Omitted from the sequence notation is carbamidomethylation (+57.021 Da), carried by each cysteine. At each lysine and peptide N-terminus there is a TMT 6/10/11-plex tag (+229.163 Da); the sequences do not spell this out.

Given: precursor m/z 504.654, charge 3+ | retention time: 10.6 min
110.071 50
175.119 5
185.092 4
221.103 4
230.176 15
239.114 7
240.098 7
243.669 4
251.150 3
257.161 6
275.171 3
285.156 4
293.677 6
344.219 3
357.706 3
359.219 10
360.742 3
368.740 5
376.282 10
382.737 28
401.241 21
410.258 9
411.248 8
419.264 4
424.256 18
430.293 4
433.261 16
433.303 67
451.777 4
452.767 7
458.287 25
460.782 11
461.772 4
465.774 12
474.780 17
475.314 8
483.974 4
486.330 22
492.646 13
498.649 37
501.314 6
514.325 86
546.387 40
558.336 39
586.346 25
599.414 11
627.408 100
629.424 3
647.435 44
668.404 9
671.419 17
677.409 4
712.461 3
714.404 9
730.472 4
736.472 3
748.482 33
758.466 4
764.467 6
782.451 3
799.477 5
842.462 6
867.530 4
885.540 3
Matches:
#1 NGIIHTTIGK | 99%
Monoisotopic mass: 1510.9237 Da
Matched intensity: 67%
Bonds covered: 9 of 9
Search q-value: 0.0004
Order not fixed by the main ion series: none
Assignments:
376.282 y1 +K
433.303 y2 +G
546.387 y3 +I
647.435 y4 +T
748.482 y5 +T
885.540 y6 +H
344.219 b1 +N
401.241 b2 +G
514.325 b3 +I
627.408 b4 +I
764.467 b5 +H
382.737 b5++
433.261 b6++ +T
629.424 y4-H2O
730.472 y5-H2O
867.530 y6-H2O
424.256 b6-H2O++
474.780 b7-H2O++
486.330 a3
599.414 a4
736.472 a5
498.649 precursor-H2O+++
221.103 int. HT-H2O
239.114 int. HT
251.150 int. IH
110.071 immonium H

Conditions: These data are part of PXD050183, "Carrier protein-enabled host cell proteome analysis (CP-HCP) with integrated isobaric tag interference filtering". The sample originates from Escherichia coli. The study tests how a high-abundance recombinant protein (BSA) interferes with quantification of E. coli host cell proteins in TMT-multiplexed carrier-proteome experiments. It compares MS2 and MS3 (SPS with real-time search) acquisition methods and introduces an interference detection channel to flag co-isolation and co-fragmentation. Conditions of this sample: strain: DH5-alpha; material: cell lysate digest; medium: LB broth. The proteins were cleaved with trypsin. The fragmentation method was HCD, and the measurements were made on Orbitrap Fusion.